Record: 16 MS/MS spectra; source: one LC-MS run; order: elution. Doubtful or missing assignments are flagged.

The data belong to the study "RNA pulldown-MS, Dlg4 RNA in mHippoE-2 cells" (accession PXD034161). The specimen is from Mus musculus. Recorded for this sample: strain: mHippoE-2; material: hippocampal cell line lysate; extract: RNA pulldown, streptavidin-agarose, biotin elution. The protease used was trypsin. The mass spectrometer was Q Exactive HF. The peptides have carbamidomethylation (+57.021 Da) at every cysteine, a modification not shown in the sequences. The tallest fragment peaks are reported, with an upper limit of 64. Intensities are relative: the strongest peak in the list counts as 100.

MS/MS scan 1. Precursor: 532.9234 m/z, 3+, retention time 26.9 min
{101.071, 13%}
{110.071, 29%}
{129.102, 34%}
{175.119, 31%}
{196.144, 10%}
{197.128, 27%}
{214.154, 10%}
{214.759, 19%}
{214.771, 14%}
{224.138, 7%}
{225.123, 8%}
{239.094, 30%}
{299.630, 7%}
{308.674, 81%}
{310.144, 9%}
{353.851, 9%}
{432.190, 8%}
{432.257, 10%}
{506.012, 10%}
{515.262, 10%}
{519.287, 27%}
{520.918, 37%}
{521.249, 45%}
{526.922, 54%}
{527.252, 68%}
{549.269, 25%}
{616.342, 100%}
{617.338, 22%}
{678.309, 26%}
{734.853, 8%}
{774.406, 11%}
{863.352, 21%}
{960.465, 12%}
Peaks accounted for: 175.119 (y1 +R), 432.257 (y3 +KE), 519.287 (y4 +S), 616.342 (y5 +P), 308.674 (y5++), 774.406 (y7 +GT), 960.465 (y9 +GE), 549.269 (y10++ +H), 678.309 (y12++ +EE), 734.853 (y13++ +L), 224.138 (b2-H2O), 225.123 (b2-NH3), 310.144 (b5-H2O++), 863.352 (b8-NH3), 101.071 (a1), 214.154 (a2), 526.922 (precursor-H2O+++), 527.252 (precursor-NH3+++), 110.071 (H immonium)
Top candidate: QLEEHGEGTPSKER
Estimated confidence: almost certain
Calculated mass: 1595.7540 Da
Mass error: -3.5 ppm
Bond coverage: 9 of 13
Protein match: 28S rRNA (cytosine-C(5))-methyltransferase (Nsun5, Q8K4F6)

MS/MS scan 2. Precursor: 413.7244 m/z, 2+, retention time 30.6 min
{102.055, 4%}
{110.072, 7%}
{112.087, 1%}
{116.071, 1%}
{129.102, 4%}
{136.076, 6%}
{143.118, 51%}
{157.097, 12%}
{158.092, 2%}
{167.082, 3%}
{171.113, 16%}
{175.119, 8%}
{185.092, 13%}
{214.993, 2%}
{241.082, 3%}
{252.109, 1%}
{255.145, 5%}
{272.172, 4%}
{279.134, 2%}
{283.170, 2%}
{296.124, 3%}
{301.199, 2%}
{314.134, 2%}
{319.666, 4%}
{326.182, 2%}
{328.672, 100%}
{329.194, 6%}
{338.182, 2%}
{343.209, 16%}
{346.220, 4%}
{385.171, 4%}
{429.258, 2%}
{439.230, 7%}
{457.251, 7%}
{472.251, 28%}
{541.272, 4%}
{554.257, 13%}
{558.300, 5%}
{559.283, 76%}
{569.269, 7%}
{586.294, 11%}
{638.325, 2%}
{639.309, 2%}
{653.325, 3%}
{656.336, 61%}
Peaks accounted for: 175.119 (y1 +R), 272.172 (y2 +P), 343.209 (y3 +A), 472.251 (y4 +E), 559.283 (y5 +S), 656.336 (y6 +P), 328.672 (y6++), 171.113 (b2 +AV), 158.092 (y1-NH3), 255.145 (y2-NH3), 326.182 (y3-NH3), 541.272 (y5-H2O), 638.325 (y6-H2O), 639.309 (y6-NH3), 319.666 (y6-H2O++), 143.118 (a2), 157.097 (PS-CO internal), 167.082 (PS-H2O internal), 185.092 (PS internal), 296.124 (PSE-H2O internal), 314.134 (PSE internal), 385.171 (PSEA internal), 102.055 (E immonium), 112.087 (R-NH3 immonium)
Top candidate: AVPSEAPR
Estimated confidence: almost certain
Calculated mass: 825.4345 Da
Mass error: -0.3 ppm
Bond coverage: 6 of 7
Apparently also in the isolation window: RTAQEVDTYR (3+, m/z 413.54): 329.194 (b3), 338.182 (y2), 439.230 (y3), 457.251 (b4), 554.257 (y4), 586.294 (b5), 653.325 (y5)

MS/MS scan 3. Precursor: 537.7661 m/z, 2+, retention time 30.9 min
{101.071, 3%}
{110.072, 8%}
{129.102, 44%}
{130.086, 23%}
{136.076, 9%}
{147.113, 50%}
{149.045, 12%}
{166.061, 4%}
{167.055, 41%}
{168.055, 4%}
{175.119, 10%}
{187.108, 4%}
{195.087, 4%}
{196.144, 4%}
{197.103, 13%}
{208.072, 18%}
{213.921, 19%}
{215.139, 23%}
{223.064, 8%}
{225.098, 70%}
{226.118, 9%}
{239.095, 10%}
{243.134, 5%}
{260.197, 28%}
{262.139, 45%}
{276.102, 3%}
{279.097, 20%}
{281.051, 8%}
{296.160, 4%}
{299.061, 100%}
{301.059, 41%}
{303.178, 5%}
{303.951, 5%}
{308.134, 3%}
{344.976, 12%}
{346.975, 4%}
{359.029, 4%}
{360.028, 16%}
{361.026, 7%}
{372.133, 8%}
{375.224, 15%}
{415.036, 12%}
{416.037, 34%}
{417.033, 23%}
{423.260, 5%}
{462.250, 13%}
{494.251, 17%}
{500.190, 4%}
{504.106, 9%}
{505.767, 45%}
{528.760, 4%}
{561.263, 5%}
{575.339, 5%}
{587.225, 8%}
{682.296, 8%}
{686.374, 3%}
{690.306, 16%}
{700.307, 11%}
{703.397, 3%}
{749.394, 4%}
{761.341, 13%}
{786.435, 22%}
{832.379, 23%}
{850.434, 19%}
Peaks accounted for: 147.113 (y1 +K), 262.139 (y2 +D), 375.224 (y3 +I), 575.339 (y5 +SI), 703.397 (y6 +Q), 850.434 (y7 +M[+15.9949]), 494.251 (y8++ +H), 225.098 (b2 +SH), 372.133 (b3 +M[+15.9949]), 500.190 (b4 +Q), 587.225 (b5 +S), 700.307 (b6 +I), 129.102 (y1-H2O), 130.086 (y1-NH3), 686.374 (y6-NH3), 786.435 (y7-CH4SO), 462.250 (y8-CH4SO++), 308.134 (b3-CH4SO), 682.296 (b6-H2O), 749.394 (b7-CH4SO), 197.103 (a2), 505.767 (precursor-CH4SO++), 528.760 (precursor-H2O++), 101.071 (Q immonium), 110.072 (H immonium)
Top candidate: SHM[+15.9949]QSIIDK
Estimated confidence: almost certain
Calculated mass: 1073.5175 Da
Mass error: +0.1 ppm
Bond coverage: 8 of 8

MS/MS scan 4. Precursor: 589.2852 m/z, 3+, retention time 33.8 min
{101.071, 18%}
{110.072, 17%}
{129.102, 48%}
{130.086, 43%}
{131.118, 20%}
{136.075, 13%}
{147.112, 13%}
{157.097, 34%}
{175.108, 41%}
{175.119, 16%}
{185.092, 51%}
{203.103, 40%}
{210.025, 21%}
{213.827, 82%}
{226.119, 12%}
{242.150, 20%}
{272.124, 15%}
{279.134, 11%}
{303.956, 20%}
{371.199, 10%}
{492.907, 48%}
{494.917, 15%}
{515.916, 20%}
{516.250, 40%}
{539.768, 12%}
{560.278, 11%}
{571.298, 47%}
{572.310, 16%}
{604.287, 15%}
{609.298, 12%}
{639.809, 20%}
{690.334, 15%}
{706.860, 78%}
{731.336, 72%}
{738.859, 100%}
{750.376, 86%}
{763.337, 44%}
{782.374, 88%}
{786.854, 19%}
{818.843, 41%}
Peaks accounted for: 175.119 (y1 +R), 539.768 (y9++), 604.287 (y10++ +E), 639.809 (y11++ +A), 690.334 (y12++ +T), 738.859 (y13++ +P), 492.907 (y13+++), 782.374 (y14++ +S), 203.103 (b2 +TT), 706.860 (y13-CH4SO++), 750.376 (y14-CH4SO++), 185.092 (b2-H2O), 272.124 (b3-H2O), 175.108 (a2)
Top candidate: TTSPTAESVRPTESM[+15.9949]R
Estimated confidence: highly likely
Calculated mass: 1764.8312 Da
Mass error: +1.4 ppm
Bond coverage: 7 of 15
Protein match: Hormone-sensitive lipase (Lipe, P54310)

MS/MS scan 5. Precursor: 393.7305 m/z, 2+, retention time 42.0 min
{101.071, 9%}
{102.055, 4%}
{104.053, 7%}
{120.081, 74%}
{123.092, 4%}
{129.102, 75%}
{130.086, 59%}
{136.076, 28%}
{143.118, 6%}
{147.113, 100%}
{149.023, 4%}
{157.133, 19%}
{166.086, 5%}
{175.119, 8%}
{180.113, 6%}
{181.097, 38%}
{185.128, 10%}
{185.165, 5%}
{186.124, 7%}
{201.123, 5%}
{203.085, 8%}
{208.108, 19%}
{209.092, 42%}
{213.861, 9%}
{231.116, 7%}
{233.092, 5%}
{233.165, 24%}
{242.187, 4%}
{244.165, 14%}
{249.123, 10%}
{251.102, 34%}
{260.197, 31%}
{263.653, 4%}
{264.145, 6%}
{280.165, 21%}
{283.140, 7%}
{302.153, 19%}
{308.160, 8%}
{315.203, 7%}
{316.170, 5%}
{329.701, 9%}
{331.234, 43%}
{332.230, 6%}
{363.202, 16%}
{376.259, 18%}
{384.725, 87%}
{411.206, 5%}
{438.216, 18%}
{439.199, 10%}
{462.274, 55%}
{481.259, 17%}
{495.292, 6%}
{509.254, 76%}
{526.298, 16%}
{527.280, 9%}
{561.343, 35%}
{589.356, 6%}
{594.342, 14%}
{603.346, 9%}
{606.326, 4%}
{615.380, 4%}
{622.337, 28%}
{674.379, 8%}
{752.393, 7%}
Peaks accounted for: 147.113 (y1 +K), 260.197 (y2 +I), 331.234 (y3 +A), 462.274 (y4 +M), 561.343 (y5 +V), 329.701 (y6++ +P), 129.102 (y1-H2O), 130.086 (y1-NH3), 242.187 (y2-H2O), 208.108 (b2-H2O), 209.092 (b2-NH3), 308.160 (b3-NH3), 438.216 (b4-H2O), 439.199 (b4-NH3), 509.254 (b5-H2O), 622.337 (b6-H2O), 101.071 (a1), 384.725 (precursor-H2O++), 157.133 (AI-CO internal), 185.128 (AI internal), 203.085 (MA internal), 231.116 (VM internal), 302.153 (VMA internal), 316.170 (MAI internal), 104.053 (M immonium)
Top candidate: QPVMAIK
Estimated confidence: almost certain
Calculated mass: 785.4469 Da
Mass error: -0.6 ppm
Bond coverage: 6 of 6
Protein match: Replication protein A 70 kDa DNA-binding subunit (Rpa1, Q8VEE4)

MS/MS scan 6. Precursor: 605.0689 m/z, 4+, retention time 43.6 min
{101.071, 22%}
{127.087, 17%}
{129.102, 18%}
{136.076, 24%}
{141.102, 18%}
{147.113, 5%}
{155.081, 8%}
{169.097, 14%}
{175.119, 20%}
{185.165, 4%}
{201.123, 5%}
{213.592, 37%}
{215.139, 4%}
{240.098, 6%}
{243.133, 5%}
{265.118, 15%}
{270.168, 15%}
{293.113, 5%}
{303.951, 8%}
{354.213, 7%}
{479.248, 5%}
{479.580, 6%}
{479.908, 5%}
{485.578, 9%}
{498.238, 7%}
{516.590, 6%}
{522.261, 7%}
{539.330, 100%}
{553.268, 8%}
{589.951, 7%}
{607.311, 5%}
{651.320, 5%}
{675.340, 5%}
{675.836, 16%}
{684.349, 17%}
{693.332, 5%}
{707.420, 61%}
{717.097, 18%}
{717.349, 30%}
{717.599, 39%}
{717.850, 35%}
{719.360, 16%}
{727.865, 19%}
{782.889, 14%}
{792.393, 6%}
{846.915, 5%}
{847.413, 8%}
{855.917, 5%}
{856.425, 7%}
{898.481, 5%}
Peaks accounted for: 175.119 (y1 +R), 539.330 (y5), 270.168 (y5++), 707.420 (y7 +PA), 354.213 (y7++), 607.311 (b11++), 684.349 (b13++ +PG), 727.865 (b14++ +S), 485.578 (b14+++), 855.917 (b16++ +QQ), 240.098 (b3-NH3), 675.340 (b13-H2O++), 675.836 (b13-NH3++), 782.889 (b15-H2O++), 846.915 (b16-H2O++), 847.413 (b16-NH3++), 101.071 (a1), 127.087 (PG-CO internal), 141.102 (PA-CO internal), 155.081 (PG internal), 169.097 (PA internal), 201.123 (VT internal), 215.139 (TL internal), 856.425 (b16++ iso1)
Top candidate: QAGKDVTLRDEPGSQQPAPGPIR
Estimated confidence: highly likely
Calculated mass: 2416.2459 Da
Mass error: +0.3 ppm
Bond coverage: 6 of 22
Protein match: Methenyltetrahydrofolate synthase domain-containing protein (Mthfsd, Q3URQ7)

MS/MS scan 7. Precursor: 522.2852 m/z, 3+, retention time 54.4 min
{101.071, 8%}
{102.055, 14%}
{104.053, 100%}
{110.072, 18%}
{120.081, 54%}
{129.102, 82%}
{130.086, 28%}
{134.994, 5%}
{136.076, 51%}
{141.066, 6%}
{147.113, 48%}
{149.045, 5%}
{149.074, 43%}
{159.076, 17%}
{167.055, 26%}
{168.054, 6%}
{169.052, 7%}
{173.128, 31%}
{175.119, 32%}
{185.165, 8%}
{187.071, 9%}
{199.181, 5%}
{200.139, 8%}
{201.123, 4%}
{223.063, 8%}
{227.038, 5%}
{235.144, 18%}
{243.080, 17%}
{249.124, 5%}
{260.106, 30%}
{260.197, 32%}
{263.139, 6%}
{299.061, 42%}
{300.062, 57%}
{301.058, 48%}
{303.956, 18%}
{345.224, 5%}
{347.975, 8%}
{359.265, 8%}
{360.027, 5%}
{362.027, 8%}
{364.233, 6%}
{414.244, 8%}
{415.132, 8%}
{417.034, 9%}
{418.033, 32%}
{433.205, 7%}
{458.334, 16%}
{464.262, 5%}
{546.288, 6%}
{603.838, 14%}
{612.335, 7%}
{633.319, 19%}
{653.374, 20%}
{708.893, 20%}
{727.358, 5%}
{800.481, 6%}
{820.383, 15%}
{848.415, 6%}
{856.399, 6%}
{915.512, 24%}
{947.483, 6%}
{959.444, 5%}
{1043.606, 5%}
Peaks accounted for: 147.113 (y1 +K), 260.197 (y2 +I), 359.265 (y3 +V), 458.334 (y4 +V), 800.481 (y7 +DQV), 915.512 (y8 +D), 1043.606 (y9 +K), 603.838 (y10++ +Y), 653.374 (y11++ +V), 260.106 (b2 +MQ), 129.102 (y1-H2O), 130.086 (y1-NH3), 708.893 (y12-NH3++), 243.080 (b2-NH3), 101.071 (Q immonium), 104.053 (M immonium), 136.076 (Y immonium)
Top candidate: MQVYKDDQVVVIK
Estimated confidence: almost certain
Calculated mass: 1563.8331 Da
Mass error: +0.5 ppm
Bond coverage: 9 of 12
Protein match: Aprataxin (Aptx, Q7TQC5)

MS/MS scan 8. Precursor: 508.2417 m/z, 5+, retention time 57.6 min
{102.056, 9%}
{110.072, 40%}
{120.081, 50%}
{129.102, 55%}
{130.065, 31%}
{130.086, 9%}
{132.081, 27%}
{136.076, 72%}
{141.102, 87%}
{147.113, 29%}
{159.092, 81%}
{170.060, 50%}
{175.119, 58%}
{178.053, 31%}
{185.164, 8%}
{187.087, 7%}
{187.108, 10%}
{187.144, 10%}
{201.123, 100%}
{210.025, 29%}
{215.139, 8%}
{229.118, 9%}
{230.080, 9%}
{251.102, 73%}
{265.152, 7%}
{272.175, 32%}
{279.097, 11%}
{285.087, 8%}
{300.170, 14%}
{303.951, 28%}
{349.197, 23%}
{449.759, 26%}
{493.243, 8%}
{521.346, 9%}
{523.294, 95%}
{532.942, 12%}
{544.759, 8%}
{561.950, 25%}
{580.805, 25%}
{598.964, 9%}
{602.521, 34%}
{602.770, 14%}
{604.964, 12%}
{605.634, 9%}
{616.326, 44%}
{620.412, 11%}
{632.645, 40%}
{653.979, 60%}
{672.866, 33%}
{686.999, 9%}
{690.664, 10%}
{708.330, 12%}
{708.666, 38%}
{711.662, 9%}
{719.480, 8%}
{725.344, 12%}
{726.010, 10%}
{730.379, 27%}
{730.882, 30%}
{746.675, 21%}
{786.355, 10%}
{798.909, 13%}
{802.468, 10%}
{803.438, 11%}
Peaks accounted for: 175.119 (y1 +R), 449.759 (y7++), 523.294 (y8++ +F), 349.197 (y8+++), 580.805 (y9++ +D), 616.326 (y10++ +A), 672.866 (y11++ +I), 730.379 (y12++ +D), 798.909 (y13++ +H), 532.942 (y13+++), 561.950 (y14+++ +S), 604.964 (y15+++ +E), 653.979 (y16+++ +M[+15.9949]), 708.330 (y17+++ +Y), 746.675 (y18+++ +D), 300.170 (b2 +IW), 272.175 (a2), 201.123 (DI-CO internal), 229.118 (DI internal), 251.102 (DY-CO internal), 279.097 (DY internal), 102.056 (E immonium), 110.072 (H immonium), 120.081 (F immonium), 136.076 (Y immonium), 159.092 (W immonium), 730.882 (y12++ iso1)
Top candidate: IWDYM[+15.9949]ESHDIADFPRPVHHR
Estimated confidence: almost certain
Calculated mass: 2536.1706 Da
Mass error: +0.6 ppm
Bond coverage: 13 of 19
Protein match: Methenyltetrahydrofolate synthase domain-containing protein (Mthfsd, Q3URQ7)

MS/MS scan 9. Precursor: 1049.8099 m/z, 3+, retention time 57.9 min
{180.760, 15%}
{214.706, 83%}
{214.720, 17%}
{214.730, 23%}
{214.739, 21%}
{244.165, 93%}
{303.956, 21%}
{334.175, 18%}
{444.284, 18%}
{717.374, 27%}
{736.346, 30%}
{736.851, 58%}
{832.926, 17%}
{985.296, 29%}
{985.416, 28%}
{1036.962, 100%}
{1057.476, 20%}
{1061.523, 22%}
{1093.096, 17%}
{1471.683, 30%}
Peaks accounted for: 244.165 (y2 +PK), 444.284 (y4 +SL), 717.374 (y7 +TGD), 1471.683 (y14), 736.346 (y14++), 1036.962 (y21++), 1057.476 (b11-H2O)
Top candidate: AISNDALDSSTPGSEGSSPDAQEDVTGDSLPK
Estimated confidence: about even

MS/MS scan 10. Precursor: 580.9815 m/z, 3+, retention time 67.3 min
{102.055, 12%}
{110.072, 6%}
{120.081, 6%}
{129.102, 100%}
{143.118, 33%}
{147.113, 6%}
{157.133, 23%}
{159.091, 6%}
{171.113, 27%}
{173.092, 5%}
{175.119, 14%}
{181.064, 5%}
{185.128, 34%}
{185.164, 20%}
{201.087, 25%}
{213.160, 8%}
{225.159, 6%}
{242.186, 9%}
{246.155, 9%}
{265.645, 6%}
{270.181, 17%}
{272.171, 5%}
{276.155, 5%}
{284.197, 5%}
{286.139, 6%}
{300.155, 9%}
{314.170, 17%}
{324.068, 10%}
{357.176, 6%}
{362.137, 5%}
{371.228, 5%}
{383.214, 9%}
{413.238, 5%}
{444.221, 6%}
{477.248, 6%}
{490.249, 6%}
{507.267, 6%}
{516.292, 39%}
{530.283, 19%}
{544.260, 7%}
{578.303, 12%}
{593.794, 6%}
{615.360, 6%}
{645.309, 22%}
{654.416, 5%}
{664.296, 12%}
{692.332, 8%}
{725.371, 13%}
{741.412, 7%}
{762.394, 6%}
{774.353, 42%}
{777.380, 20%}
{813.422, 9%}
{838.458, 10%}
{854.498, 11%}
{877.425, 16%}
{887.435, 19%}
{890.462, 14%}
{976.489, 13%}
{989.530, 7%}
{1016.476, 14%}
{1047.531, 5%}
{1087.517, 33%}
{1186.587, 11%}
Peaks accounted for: 175.119 (y1 +R), 246.155 (y2 +A), 383.214 (y3 +H), 530.283 (y4 +F), 265.645 (y4++), 645.309 (y5 +D), 774.353 (y6 +E), 887.435 (y7 +I), 444.221 (y7++), 1016.476 (y8 +E), 1087.517 (y9 +A), 544.260 (y9++), 1186.587 (y10 +V), 593.794 (y10++), 242.186 (b2 +IK), 371.228 (b3 +E), 654.416 (b6 +AIV), 854.498 (b8 +AE), 225.159 (b2-NH3), 284.197 (AIV internal), 300.155 (VAE internal), 314.170 (EAI internal), 413.238 (EAIV internal), 102.055 (E immonium), 110.072 (H immonium), 120.081 (F immonium)
Top candidate: IKEAIVAEIEDFHAR
Estimated confidence: almost certain
Calculated mass: 1739.9206 Da
Mass error: +1.2 ppm
Bond coverage: 12 of 14
Protein match: Mitogen-activated protein kinase 7 (Mapk7, Q9WVS8)

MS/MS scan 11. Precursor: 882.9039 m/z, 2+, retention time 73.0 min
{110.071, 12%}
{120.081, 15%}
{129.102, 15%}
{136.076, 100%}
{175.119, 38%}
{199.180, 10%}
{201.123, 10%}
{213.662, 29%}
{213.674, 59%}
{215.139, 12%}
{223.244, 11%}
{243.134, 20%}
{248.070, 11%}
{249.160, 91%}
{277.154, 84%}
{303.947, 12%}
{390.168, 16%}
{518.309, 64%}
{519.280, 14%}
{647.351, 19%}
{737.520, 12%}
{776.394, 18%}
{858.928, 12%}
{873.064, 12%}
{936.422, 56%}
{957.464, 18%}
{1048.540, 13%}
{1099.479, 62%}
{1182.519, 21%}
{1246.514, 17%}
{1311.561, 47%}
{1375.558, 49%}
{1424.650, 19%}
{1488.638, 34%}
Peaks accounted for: 175.119 (y1 +R), 518.309 (y4 +PFV), 647.351 (y5 +E), 776.394 (y6 +E), 936.422 (y7 +C), 1099.479 (y8 +Y), 1246.514 (y9 +M[+15.9949]), 1375.558 (y10 +E), 1488.638 (y11 +L), 277.154 (b2 +YI), 519.280 (b4 +LE), 1182.519 (y9-CH4SO), 1311.561 (y10-CH4SO), 1424.650 (y11-CH4SO), 249.160 (a2), 215.139 (LE-CO internal), 243.134 (LE internal), 390.168 (LEM[+15.9949] internal), 120.081 (F immonium), 136.076 (Y immonium)
Top candidate: YILEM[+15.9949]YCEEPFVR
Estimated confidence: almost certain
Calculated mass: 1763.7899 Da
Mass error: +1.9 ppm
Bond coverage: 9 of 12
Protein match: Pseudouridylate synthase 1 homolog (Pus1, Q9WU56)

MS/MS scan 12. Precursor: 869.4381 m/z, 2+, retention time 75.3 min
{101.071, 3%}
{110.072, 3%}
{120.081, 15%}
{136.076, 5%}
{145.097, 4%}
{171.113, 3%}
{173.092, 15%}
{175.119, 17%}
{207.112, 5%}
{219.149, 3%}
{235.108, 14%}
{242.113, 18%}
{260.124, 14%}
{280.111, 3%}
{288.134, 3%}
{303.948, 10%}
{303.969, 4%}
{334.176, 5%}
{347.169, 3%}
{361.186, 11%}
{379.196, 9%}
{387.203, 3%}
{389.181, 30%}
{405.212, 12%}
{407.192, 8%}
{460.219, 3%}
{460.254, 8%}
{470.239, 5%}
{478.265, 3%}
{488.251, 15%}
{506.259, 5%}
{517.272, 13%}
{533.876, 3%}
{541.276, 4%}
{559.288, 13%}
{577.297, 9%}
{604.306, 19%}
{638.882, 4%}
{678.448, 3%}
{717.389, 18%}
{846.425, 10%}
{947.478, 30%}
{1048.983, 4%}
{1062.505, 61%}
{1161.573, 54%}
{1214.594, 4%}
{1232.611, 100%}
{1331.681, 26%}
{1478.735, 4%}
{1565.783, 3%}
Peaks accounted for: 175.119 (y1 +R), 347.169 (y3 +GD), 460.254 (y4 +L), 517.272 (y5 +G), 604.306 (y6 +S), 717.389 (y7 +L), 846.425 (y8 +E), 947.478 (y9 +T), 1062.505 (y10 +D), 1161.573 (y11 +V), 1232.611 (y12 +A), 1331.681 (y13 +V), 1478.735 (y14 +F), 1565.783 (y15 +S), 173.092 (b2 +TA), 260.124 (b3 +S), 407.192 (b4 +F), 506.259 (b5 +V), 577.297 (b6 +A), 1214.594 (y12-H2O), 242.113 (b3-H2O), 389.181 (b4-H2O), 488.251 (b5-H2O), 559.288 (b6-H2O), 145.097 (a2), 379.196 (a4), 478.265 (a5), 171.113 (VA internal), 207.112 (SF-CO internal), 235.108 (SF internal), 334.176 (SFV internal), 405.212 (ASFV internal), 120.081 (F immonium)
Top candidate: TASFVAVDTELSGLGDR
Estimated confidence: almost certain
Calculated mass: 1736.8581 Da
Mass error: +2.0 ppm
Bond coverage: 14 of 16
Protein match: Target of EGR1 protein 1 (Toe1, Q9D2E2)

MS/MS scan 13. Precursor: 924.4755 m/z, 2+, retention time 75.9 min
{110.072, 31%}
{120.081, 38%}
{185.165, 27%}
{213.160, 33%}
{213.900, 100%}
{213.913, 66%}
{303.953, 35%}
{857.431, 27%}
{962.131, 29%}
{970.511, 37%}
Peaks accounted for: 857.431 (y8), 970.511 (y9 +L), 213.160 (b2 +LV), 185.165 (a2), 110.072 (H immonium), 120.081 (F immonium)
Top candidate: LVEEFM[+15.9949]LLANM[+15.9949]AVAHK
Estimated confidence: about even

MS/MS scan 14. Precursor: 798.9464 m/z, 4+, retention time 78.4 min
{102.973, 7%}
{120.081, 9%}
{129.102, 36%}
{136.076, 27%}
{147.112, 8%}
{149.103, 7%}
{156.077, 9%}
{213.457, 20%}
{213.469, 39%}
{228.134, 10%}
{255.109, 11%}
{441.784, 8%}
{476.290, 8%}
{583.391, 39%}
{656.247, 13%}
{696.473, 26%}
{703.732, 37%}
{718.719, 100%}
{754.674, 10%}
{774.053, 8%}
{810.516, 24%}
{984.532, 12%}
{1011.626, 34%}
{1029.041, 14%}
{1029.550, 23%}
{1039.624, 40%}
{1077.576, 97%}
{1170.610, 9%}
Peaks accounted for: 147.112 (y1 +K), 984.532 (y8), 1029.041 (y17++), 1077.576 (y18++ +P), 718.719 (y18+++), 583.391 (b5), 696.473 (b6 +I), 810.516 (b7 +N), 1039.624 (b10 +ASA), 129.102 (y1-H2O), 1011.626 (a10), 228.134 (IN internal), 136.076 (Y immonium), 1029.550 (y17++ iso1)
Top candidate: RISIIINASAPPYTVQNELKPEQIEQLK
Estimated confidence: highly likely
Calculated mass: 3191.7554 Da
Mass error: +0.3 ppm
Bond coverage: 7 of 27
Protein match: Nuclear RNA export factor 1 (Nxf1, Q99JX7)

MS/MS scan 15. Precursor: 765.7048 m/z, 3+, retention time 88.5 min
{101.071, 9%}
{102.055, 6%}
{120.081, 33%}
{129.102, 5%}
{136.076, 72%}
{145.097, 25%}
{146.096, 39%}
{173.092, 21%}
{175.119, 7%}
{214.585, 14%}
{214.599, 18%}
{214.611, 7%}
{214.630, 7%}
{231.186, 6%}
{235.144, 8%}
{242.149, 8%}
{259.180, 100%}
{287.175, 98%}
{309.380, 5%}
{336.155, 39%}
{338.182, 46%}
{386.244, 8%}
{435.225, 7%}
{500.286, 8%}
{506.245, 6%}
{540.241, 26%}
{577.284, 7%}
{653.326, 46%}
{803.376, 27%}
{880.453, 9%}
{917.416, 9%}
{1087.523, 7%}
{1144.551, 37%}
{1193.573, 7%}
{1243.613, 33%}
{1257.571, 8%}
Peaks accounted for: 175.119 (y1 +R), 338.182 (y2 +Y), 540.241 (y4 +SD), 653.326 (y5 +L), 880.453 (y7 +NL), 1257.571 (y10 +TEM[+15.9949]), 173.092 (b2 +TA), 336.155 (b3 +Y), 435.225 (b4 +V), 1193.573 (y10-CH4SO), 145.097 (a2), 242.149 (LQ internal), 101.071 (Q immonium), 102.055 (E immonium), 120.081 (F immonium), 136.076 (Y immonium)
Top candidate: TAYVSLQQFTEM[+15.9949]NLLSDYR
Estimated confidence: almost certain
Calculated mass: 2294.0889 Da
Mass error: +1.6 ppm
Bond coverage: 9 of 18
Protein match: Box C/D snoRNA protein 1 (Znhit6, Q3UFB2)

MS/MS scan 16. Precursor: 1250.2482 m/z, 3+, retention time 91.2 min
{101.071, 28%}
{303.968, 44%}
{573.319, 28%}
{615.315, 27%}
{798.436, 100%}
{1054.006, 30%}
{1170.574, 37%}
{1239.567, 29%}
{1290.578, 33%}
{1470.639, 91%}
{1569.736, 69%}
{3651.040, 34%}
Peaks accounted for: 1239.567 (y10), 1470.639 (y13 +GSS), 1569.736 (y14 +V), 1170.574 (b11), 615.315 (PQFEI internal), 101.071 (Q immonium)
Top candidate: DGGVQPQFEIVPEDDPQNTIVGSSADACYEELLR
Estimated confidence: about even